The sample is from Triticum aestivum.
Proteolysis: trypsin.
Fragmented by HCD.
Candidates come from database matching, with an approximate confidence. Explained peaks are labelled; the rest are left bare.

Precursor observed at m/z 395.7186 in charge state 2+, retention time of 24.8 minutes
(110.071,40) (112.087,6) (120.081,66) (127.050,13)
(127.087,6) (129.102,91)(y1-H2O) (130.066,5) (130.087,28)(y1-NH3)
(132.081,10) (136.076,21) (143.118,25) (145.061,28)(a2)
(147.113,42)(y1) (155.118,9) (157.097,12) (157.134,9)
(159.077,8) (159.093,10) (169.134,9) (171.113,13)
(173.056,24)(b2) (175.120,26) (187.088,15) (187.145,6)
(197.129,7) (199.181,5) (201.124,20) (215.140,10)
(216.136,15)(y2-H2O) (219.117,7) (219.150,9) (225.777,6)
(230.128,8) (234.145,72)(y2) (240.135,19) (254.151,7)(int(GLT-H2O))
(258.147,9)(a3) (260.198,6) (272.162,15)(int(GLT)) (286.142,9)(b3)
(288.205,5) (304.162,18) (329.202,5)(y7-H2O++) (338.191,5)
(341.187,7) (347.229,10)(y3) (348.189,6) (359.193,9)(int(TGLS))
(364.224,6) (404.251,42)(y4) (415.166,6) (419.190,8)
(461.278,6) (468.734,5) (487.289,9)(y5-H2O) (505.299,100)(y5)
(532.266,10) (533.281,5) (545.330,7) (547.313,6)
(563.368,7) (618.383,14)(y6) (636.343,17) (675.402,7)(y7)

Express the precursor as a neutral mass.
789.423 Da, i.e. (m/z − 1.00728) × 2.

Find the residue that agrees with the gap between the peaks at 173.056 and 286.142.
With a residue mass of 113.084, leucine or isoleucine (L/I) matches the gap of 113.086.

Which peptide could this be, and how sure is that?
DGLTGLSK 0.99

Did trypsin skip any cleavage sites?
No missed sites.

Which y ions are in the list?
y1, y2, y3, y4, y5, y6 and y7.

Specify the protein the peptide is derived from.
HIT domain-containing protein (LOC123092273, W5E2R7), residues 61 to 68 (other genes whose proteins hold it: 1).